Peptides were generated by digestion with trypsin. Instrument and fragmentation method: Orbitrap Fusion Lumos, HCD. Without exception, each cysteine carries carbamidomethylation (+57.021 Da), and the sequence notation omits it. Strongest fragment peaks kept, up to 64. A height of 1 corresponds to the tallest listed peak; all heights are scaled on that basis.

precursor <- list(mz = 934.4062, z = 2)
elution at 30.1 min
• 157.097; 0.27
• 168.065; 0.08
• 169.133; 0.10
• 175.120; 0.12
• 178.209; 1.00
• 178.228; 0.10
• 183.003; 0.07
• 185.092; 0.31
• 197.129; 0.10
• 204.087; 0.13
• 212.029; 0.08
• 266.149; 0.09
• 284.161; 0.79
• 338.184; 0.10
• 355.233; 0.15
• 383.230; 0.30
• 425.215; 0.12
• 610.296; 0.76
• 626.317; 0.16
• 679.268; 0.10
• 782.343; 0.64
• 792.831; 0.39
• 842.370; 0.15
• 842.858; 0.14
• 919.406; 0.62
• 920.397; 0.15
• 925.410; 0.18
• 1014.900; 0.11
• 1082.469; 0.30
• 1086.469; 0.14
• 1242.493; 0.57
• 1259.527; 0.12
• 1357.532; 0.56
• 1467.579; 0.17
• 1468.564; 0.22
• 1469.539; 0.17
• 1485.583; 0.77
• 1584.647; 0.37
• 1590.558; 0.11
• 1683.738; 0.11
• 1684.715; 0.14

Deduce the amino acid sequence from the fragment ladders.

Precursor neutral mass is 1866.798 Da (m/z 934.4062, charge state 2+).

For the y series, read from the C-terminus and start from water plus a proton (19.018):
y1 175.120: +156.102 = R
y2 338.184: +163.064 = Y
y3 425.215: +87.031 = S
y5 610.296: +185.081 = possibly A + N, or G + Q (order not shown)
y7 782.343: +172.047 = possibly D + G (order not shown)
y8 919.406: +137.063 = H
y9 1082.469: +163.063 = Y
y10 1242.493: +160.024 = C(+57.02)
y11 1357.532: +115.039 = D
y12 1485.583: +128.051 = Q
y13 1584.647: +99.064 = V
Taking the last y ion from MH+ leaves 283.16 = residues not identified by this step

b ions, from the N-terminus, starting at a proton (1.007):
b2 185.092: +184.085 = possibly P + S (order not shown)
b3 284.161: +99.069 = V
b4 383.230: +99.069 = V
b6 626.317: +243.087 = possibly D + Q, or E + N, or G + W (order not shown)
b? 1086.469: +460.152 = residues not identified by this step

That gives [184.085]VVQDCYH[172.047][185.081]SYR; these steps do not settle the rest.

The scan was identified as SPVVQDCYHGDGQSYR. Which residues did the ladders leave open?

The gap of 184.085 is SP, calculated 184.085.
The gap of 172.047 is GD, calculated 172.048.
The gap of 185.081 is GQ, calculated 185.080.
Total: 1866.796 Da calculated, 1866.798 Da from the precursor.

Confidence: 0.99
Ion assignments: 284.161: b3 | 1485.583: y12 | 610.296: y5 | 782.343: y7 | 919.406: y8 | 1242.493: y10 | 1357.532: y11 | 792.831: y13++ | 1584.647: y13 | 185.092: b2 | 1082.469: y9 | 383.230: b4 | 157.097: a2 | 1468.564: y12-NH3 | 925.410: p-H2O++ | 1467.579: y12-H2O | 626.317: b6 | 355.233: a4 | 842.370: y14++ | 1086.469: b9 | 175.120: y1 | 425.215: y3 | 1683.738: y14 | 169.133: internal PV-CO | 197.129: internal PV | 338.184: y2 | 679.268: y11++ | 266.149: b3-H2O